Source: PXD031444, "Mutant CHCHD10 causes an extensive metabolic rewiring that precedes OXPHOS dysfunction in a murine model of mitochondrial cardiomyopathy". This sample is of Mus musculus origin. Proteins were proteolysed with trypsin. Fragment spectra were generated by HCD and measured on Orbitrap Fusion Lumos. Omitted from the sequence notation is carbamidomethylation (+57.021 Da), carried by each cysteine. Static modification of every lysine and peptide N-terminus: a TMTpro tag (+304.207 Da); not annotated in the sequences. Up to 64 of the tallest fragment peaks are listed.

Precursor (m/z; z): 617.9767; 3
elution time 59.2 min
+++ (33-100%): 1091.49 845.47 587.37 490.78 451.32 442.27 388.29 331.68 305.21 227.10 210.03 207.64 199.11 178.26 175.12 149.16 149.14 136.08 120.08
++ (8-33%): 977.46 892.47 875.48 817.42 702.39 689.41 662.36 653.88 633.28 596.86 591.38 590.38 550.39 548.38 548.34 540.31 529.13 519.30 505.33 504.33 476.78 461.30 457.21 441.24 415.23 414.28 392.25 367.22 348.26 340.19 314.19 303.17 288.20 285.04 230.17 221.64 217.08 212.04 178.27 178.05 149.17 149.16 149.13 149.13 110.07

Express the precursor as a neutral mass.
Subtract 1.00728 from the m/z and multiply the result by 3: 1850.908 Da.

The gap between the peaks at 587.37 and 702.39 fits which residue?
Taking the difference yields 115.02, in agreement with aspartate (D), residue mass 115.03.

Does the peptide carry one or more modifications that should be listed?
No, nothing to report.

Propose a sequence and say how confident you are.
HYGVNCDDWLLR - 99%

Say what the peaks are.
175.12 is y1 +R | 288.20 is y2 +L | 587.37 is y4 +WL | 702.39 is y5 +D | 817.42 is y6 +D | 977.46 is y7 +C | 1091.49 is y8 +N | 442.27 is b1 +H | 221.64 is b1++ | 303.17 is b2++ +Y | 662.36 is b3 +G | 331.68 is b3++ | 633.28 is b8++ | 414.28 is a1 | 110.07 is imm H | 136.08 is imm Y | 305.21 is cleaved tag